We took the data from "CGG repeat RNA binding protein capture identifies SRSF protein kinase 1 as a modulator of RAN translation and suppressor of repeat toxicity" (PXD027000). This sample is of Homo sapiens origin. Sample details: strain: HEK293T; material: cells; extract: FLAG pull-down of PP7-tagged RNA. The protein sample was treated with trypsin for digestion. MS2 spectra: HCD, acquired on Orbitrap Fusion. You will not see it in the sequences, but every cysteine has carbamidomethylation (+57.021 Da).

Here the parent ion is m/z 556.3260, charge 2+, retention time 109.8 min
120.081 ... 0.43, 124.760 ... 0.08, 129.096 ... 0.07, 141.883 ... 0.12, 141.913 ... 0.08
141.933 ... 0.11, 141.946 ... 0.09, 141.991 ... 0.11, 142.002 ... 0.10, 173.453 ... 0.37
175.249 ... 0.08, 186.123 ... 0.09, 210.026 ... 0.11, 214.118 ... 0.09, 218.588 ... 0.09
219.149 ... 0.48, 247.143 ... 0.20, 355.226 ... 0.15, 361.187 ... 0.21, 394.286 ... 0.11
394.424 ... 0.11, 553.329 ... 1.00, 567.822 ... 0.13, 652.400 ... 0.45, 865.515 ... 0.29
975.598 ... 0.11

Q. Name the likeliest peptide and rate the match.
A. FVNVVPTFGK[+4.0251] [0.99]

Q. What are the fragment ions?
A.
y3: 355.226
y5: 553.329
y6: 652.400
y8: 865.515
b2: 247.143
b3: 361.187
a2: 219.149
int VN-CO: 186.123
int VN: 214.118
imm(F): 120.081

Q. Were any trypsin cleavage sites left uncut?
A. Count: 0.